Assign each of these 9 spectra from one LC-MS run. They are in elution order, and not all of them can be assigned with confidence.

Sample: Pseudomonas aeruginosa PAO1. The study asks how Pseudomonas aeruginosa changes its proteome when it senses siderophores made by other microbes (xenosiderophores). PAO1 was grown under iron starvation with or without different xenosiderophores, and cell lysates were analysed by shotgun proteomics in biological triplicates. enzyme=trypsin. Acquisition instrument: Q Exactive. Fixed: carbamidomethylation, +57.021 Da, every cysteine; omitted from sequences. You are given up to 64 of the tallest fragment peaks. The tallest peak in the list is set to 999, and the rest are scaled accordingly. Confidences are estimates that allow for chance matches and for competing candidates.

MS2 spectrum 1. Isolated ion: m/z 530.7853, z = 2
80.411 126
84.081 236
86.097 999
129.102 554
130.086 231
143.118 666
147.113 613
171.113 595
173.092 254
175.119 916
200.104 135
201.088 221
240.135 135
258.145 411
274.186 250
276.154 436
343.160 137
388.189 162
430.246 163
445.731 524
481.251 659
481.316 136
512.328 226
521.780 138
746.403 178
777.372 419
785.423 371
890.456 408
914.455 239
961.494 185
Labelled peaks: 147.11 (y1 +K); 276.15 (y2 +E); 777.37 (y6); 890.46 (y7 +I); 445.73 (y7^2); 961.49 (y8 +A); 481.25 (y8^2); 171.11 (b2 +VA); 914.46 (b8); 129.10 (y1-18); 130.09 (y1-17); 258.15 (y2-18); 143.12 (a2); 521.78 (precursor-18^2); 84.08 (Imm-K-17); 86.10 (Imm-L/I)
Proposed sequence: VAISREEEK [0.95]
Precursor mass error: +0.0 ppm
Matched intensity: 68%
Protein: Tol-Pal system protein TolQ (tolQ, P50598)
Position in protein: 119-127

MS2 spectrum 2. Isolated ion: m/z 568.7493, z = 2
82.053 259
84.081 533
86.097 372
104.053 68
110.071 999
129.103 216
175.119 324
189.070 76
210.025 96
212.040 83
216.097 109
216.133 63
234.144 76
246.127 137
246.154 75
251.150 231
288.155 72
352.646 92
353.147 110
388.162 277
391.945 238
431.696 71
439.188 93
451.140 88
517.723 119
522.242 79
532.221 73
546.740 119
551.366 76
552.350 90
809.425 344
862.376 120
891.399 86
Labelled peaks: no assignments
Proposed sequence: unidentified

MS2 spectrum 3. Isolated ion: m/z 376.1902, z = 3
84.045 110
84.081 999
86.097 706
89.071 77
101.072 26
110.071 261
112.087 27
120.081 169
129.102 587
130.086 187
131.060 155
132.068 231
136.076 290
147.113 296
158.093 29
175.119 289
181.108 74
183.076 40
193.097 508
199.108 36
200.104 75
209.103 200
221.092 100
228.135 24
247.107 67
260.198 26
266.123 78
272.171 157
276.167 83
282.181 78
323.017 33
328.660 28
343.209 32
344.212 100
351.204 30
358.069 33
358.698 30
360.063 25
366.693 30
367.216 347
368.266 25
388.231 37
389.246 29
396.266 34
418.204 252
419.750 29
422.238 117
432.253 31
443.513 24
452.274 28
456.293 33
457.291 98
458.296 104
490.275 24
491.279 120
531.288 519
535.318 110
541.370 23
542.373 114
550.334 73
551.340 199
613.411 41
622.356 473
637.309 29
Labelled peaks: no assignments
Proposed sequence: no peptide assigned

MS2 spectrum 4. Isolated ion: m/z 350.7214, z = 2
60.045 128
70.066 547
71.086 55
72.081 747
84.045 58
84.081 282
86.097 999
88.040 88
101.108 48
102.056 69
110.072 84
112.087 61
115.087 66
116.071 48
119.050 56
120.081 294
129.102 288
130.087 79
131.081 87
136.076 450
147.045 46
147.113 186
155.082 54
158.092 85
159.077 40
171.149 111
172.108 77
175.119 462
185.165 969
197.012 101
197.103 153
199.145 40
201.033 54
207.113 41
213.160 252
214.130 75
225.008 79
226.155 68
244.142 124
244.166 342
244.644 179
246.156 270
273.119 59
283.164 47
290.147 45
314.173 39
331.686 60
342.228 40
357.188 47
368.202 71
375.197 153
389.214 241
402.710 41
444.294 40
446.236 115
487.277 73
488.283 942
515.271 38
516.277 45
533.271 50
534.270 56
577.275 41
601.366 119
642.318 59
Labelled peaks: no assignments
Proposed sequence: unknown

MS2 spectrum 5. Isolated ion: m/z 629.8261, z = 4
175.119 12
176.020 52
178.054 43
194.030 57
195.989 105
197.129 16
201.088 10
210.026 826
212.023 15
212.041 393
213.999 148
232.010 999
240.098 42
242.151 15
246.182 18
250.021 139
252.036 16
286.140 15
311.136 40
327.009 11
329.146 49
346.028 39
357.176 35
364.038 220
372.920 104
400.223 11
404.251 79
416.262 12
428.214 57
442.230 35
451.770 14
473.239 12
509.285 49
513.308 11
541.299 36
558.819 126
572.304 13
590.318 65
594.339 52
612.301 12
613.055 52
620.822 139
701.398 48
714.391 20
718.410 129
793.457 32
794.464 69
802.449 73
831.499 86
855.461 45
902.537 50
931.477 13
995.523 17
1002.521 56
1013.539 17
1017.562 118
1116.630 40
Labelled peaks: no assignments
Proposed sequence: unassigned

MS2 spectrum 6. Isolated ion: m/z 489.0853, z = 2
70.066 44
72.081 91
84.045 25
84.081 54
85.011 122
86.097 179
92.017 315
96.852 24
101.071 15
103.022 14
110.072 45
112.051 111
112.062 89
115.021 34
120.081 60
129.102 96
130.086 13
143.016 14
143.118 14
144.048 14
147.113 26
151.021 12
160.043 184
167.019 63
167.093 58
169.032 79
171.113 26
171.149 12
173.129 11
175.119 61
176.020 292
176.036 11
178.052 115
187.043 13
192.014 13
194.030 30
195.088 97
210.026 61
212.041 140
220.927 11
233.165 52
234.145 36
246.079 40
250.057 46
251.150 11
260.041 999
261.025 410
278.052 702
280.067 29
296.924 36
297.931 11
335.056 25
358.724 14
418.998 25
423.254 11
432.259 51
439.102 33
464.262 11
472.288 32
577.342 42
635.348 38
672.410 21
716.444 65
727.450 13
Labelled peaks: no assignments
Proposed sequence: none found

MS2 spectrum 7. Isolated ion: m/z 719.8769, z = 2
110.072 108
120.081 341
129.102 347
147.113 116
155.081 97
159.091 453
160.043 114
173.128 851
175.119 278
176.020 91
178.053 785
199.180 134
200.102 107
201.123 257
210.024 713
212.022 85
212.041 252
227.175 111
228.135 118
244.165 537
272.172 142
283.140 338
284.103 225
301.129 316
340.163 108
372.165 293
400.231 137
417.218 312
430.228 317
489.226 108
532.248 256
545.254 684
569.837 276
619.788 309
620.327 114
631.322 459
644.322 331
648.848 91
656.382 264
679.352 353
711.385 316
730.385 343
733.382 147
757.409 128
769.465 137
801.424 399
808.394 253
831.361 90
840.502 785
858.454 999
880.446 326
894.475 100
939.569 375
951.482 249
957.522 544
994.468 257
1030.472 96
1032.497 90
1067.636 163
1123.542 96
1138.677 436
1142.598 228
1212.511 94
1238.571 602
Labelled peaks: no assignments
Proposed sequence: unassigned
A peptide near this m/z would explain some peaks: WNAQVALQKQPR, charge 2, m/z 719.90; its peaks: 175.12 (y1); 272.17 (y2); 301.13 (b2); 372.17 (b3); 400.23 (y3); 656.38 (y5); 769.47 (y6); 840.50 (y7); 939.57 (y8); 1067.64 (y9); 1138.68 (y10)

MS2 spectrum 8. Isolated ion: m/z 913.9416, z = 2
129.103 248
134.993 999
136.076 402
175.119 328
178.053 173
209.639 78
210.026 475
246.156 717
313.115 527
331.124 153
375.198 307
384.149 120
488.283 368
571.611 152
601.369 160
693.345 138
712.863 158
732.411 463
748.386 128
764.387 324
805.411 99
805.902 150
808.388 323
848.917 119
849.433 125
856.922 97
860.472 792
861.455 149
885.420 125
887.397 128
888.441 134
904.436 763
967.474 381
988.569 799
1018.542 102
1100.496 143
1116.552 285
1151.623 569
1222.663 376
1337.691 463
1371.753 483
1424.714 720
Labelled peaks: no assignments
Proposed sequence: unidentified
A peptide near this m/z would explain some peaks: ESNASDAYKQMILEAR, charge 2, m/z 913.44; its peaks: 175.12 (y1); 246.16 (y2); 331.12 (b3); 375.20 (y3); 488.28 (y4); 601.37 (y5); 732.41 (y6); 860.47 (y7); 1151.62 (y9); 1222.66 (y10); 1337.69 (y11); 1424.71 (y12)

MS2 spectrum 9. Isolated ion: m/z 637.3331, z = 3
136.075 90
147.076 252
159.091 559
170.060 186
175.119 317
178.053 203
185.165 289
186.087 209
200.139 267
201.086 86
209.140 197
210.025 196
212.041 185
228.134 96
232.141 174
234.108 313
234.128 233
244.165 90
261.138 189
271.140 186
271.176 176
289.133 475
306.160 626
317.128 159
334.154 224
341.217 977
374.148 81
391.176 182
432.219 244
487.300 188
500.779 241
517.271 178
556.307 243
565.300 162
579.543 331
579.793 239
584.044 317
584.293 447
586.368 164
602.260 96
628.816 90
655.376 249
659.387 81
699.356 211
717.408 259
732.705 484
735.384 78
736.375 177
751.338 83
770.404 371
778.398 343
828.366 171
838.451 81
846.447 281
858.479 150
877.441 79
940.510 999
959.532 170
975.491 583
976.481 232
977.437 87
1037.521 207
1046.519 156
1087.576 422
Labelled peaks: no assignments
Proposed sequence: no confident match